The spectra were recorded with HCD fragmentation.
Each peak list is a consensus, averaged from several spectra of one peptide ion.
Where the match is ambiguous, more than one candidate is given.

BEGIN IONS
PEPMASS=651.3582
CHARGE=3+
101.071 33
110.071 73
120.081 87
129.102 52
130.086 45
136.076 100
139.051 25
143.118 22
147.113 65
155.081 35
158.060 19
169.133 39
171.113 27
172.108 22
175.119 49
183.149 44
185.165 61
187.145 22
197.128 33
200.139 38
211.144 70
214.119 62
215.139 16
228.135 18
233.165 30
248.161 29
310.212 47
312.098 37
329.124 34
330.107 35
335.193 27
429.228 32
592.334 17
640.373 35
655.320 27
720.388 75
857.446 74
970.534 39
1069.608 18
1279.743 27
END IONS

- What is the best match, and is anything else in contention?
  #1 QWVNL[+31.9898]PLVLHGASGLSTK, probability 99%

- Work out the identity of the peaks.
  101.071 a1, 110.071 imm(H), 129.102 y1-H2O, 130.086 y1-NH3, 147.113 y1, 248.161 y2, 310.212 int. PLV, 335.193 y3, 429.228 y9++, 592.334 y6, 640.373 y13++, 655.320 b5-H2O, 720.388 y8, 857.446 y9, 970.534 y10, 1069.608 y11, 1279.743 y13